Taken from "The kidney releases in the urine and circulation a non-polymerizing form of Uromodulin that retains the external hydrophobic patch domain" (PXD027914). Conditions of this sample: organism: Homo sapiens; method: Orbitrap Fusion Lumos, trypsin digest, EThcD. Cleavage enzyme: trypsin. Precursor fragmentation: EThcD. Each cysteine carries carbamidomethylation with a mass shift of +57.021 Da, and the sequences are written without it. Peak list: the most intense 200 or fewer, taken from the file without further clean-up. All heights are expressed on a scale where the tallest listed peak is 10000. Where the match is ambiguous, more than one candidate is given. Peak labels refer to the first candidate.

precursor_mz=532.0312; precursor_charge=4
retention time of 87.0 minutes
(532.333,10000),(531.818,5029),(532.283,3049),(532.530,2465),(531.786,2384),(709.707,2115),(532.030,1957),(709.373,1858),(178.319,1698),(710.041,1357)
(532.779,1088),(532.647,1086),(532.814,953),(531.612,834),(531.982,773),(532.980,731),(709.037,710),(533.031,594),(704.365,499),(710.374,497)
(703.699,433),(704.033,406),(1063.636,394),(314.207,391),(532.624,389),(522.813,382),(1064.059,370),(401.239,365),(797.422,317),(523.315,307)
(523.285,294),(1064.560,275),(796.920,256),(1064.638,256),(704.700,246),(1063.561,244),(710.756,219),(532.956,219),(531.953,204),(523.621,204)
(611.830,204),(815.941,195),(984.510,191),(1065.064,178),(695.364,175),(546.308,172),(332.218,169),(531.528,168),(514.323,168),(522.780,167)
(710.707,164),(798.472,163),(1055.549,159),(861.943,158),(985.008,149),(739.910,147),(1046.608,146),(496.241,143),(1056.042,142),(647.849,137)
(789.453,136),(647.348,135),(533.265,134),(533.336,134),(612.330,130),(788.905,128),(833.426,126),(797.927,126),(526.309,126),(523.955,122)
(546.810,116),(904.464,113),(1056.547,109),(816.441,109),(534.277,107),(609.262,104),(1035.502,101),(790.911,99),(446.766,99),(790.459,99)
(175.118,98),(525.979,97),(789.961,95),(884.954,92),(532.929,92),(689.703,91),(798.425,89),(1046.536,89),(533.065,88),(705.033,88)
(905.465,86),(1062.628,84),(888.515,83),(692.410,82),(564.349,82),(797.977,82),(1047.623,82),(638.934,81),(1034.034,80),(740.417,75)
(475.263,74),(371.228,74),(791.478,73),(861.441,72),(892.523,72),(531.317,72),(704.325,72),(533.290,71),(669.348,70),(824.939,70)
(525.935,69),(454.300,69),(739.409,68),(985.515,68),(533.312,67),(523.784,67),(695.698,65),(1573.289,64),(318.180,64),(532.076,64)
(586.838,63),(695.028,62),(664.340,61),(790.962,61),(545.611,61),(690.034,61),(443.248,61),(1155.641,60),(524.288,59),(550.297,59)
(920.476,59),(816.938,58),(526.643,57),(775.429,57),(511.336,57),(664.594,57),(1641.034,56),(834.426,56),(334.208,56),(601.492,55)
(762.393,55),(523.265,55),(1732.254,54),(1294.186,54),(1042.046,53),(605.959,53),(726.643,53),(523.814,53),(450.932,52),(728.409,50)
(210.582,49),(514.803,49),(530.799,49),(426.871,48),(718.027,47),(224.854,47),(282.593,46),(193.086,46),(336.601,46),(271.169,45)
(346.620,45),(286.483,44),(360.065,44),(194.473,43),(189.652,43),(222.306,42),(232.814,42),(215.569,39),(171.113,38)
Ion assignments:
175.12: y1
550.30: y4
920.48: y8
534.28: z4
833.43: z7
904.46: z8
815.94: z15^2
525.94: b15^3
496.24: c4
546.31: c10^2
611.83: c11^2
647.35: c12^2
739.41: c14^2
796.92: c15^2
861.44: c16^2
984.51: c18^2
532.28: y4-18
905.47: z8+1
532.03: precursor^4
709.04: precursor^3
546.81: c10^2 isotope
612.33: c11^2 isotope
647.85: c12^2 isotope
797.42: c15^2 isotope
797.93: c15^2 2nd isotope
798.43: c15^2 3rd isotope
816.44: z15^2 isotope
816.94: z15^2 2nd isotope
834.43: z7 isotope
985.01: c18^2 isotope
985.52: c18^2 2nd isotope
Proposed peptides:
1. HFGHAVISKPMAAIDEVFR	99%
Mods: none; Calculated monoisotopic mass: 2124.0939 Da; Precursor error: +0.9 ppm; Matched intensity: 16%; Bonds covered: 8 of 18; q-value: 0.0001; Neutral mass: 2124.096 Da; Residues whose order the peaks leave open: H1-H4, A5-P10, A13-I14, V17-F18
Looks chimeric with: GLTVQYLLR/2 at m/z 531.82, with b2 171.11, b4 371.23, y4 564.35, y5 692.41, b7 775.43, y6 791.48, b8 888.52, y7 892.52